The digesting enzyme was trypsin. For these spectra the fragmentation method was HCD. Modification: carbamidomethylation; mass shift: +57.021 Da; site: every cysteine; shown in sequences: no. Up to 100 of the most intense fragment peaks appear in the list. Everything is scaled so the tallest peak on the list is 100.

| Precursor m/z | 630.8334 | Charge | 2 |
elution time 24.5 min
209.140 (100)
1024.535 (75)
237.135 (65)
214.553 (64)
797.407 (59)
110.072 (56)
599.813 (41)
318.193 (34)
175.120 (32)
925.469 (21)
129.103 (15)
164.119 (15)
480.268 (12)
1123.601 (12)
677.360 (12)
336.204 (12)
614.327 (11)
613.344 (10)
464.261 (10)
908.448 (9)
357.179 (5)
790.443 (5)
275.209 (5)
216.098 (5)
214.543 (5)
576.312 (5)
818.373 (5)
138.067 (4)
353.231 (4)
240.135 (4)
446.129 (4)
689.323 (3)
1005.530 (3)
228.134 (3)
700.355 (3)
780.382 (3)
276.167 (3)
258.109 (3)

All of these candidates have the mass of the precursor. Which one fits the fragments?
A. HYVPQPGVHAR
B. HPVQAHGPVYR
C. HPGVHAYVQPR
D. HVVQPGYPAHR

D, HVVQPGYPAHR.

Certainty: confident, 99%
What each peak is: 110.072 Imm-H, 175.120 y1, 209.140 a2, 228.134 internal VQ, 237.135 b2, 318.193 b3-H2O, 336.204 b3, 464.261 b4, 480.268 y4, 700.355 y6, 780.382 y7-NH3, 797.407 y7, 908.448 y8-NH3, 925.469 y8, 1024.535 y9, 1123.601 y10